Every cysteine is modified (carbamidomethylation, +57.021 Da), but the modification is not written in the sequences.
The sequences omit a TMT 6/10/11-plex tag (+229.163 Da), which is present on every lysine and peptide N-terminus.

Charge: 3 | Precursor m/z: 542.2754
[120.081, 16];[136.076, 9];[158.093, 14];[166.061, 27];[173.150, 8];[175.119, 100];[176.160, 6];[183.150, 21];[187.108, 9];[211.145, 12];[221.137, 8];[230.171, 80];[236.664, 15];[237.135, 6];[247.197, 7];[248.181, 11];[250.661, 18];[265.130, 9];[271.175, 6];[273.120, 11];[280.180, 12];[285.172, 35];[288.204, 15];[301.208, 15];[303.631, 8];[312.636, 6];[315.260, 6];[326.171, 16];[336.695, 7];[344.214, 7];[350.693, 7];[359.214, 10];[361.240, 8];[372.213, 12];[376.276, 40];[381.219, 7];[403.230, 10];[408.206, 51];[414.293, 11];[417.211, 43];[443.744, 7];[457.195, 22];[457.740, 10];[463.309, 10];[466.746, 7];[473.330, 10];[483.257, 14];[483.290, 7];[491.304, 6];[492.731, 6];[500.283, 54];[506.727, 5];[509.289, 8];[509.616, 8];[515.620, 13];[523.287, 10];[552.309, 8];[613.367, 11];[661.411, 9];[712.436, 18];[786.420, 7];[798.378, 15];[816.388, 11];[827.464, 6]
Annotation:
- y1 +R, 175.119
- y3 +LD, 403.230
- y4 +P, 500.283
- y5 +L, 613.367
- y6 +V, 712.436
- y7 +D, 827.464
- b1 +N, 344.214
- b2^2 +R, 250.661
- b5^2 +S[Phospho]MD, 457.195
- b6^2 +V, 506.727
- y1-NH3, 158.093
- y2-NH3, 273.120
- y4-NH3, 483.257
- b2-NH3, 483.290
- b3-H3PO4^2, 285.172
- b4-H3PO4^2, 350.693
- b5-H3PO4^2, 408.206
- b6-H3PO4^2, 457.740
- prec-H3PO4^3, 509.616
- internal-LP-CO, 183.150
- internal-LP, 211.145
- internal-PLD, 326.171
- cleaved tag, 230.171
What it could be:
  NRS[Phospho]MDVLPLDR - 99%
Error: +2.3 ppm
Matched intensity: 54%
Protein match: Receptor-type tyrosine-protein phosphatase T (Ptprt, Q99M80)
Residues: 1219-1229
Taxon: Mus musculus
Measured neutral mass: 1623.804 Da

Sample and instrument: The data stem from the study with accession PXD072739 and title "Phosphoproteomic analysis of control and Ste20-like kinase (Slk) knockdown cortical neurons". The biological source of the sample is Mus musculus. Sample conditions: material: cultured cortical neurons; time: 14-15 days in vitro; medium: Basal Medium Eagle with B-27, FBS, glucose, L-glutamine; extract: phosphopeptide enrichment; mixed conditions: control vector (channels 126-128C) and Slk knockdown shRNA (channels 129N-131). The enzyme used for digestion was trypsin. Note that the data were acquired on Q Exactive with HCD fragmentation.